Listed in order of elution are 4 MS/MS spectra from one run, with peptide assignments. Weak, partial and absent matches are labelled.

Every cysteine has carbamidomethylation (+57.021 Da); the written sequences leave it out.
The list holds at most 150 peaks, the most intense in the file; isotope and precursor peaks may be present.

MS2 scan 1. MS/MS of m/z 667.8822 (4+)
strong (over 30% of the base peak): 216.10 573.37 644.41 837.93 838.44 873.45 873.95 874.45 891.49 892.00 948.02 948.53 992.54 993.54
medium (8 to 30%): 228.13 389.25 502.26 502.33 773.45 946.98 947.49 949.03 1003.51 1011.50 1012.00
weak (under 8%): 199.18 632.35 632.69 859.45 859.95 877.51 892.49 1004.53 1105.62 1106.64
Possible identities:
  SGALFALILGDDELAKQEIGLKPLR isolated at M+1 [35%]
Fragment ions:
y(17)^2: 948.02
y(17)^2 isotope: 948.53
y(16)^2: 891.49
y(16)^2 isotope: 892.00
b(3): 216.10
b(8): 773.45
y(17)^2 2nd isotope: 949.03
y(16)^2 2nd isotope: 892.49
y(17)^3: 632.35
y(17)^3 isotope: 632.69

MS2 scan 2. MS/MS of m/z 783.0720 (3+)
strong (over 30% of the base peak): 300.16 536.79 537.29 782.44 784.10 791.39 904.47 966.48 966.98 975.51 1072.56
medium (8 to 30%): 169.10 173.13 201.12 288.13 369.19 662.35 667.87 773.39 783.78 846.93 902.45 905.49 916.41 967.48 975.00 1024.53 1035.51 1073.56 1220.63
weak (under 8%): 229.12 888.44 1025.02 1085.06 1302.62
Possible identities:
  ADLVQQLDMLGKFDN(+0.98)DALLAR [40%]
Fragment ions:
b(3): 300.16
y(19)-NH3^2: 1072.56
y(17)-NH3^2: 966.48
y(17)-NH3^2 isotope: 966.98
y(17)^2: 975.00
y(11): 1220.63
y(17)-NH3^2 2nd isotope: 967.48
y(18)^2: 1024.53
y(9): 1035.51
y(16)-NH3^2: 902.45
y(15)^2: 846.93
y(8): 888.44

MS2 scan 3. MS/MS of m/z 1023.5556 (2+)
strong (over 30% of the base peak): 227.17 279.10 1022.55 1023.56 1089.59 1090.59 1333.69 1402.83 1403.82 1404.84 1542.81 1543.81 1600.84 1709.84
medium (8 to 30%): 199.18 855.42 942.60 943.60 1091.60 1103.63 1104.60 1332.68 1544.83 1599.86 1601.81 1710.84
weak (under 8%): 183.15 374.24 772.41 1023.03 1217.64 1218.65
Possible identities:
  LLFAGPIDQPYLDIEAIR isolated at M+2 [85%]
Molecular formula: C96H150N22O27 | Share of listed intensity explained: 40%
Fragment ions:
y(9): 1089.59
y(9) isotope: 1090.59
y(13) isotope: 1543.81
parent^2: 1022.55
b(2): 227.17
y(13): 1542.81
a(2): 199.18
y(9) 2nd isotope: 1091.60
y(11): 1332.68
y(13) 2nd isotope: 1544.83
b(3): 374.24
y(10) isotope: 1218.65
y(10): 1217.64

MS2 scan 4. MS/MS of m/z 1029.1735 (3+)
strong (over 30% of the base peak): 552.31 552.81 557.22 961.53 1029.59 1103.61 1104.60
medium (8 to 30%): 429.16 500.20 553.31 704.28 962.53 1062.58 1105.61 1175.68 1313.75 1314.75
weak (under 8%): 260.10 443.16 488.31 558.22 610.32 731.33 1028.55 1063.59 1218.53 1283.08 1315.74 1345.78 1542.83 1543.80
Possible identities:
  QMEAMGCDSVAIKDMAGLLTPFATGELVK isolated at M+2 [60%]
Fragment ions:
y(9): 961.53
y(10): 1062.58
y(9) isotope: 962.53
y(11): 1175.68
y(13): 1345.78
b(4)-NH3: 443.16
y(10) isotope: 1063.59
y(4): 488.31
b(2): 260.10

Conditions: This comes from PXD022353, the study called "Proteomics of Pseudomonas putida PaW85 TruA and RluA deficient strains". The sample was sourced from Pseudomonas putida KT2440. Experimental condition: strain: PaW85 (KT2440 isogenic); material: whole cells; genotype: truA deletion; medium: M9 glucose + casamino acids; time: mid-log phase. Digested with trypsin. Mass spectrometer: LTQ Orbitrap XL.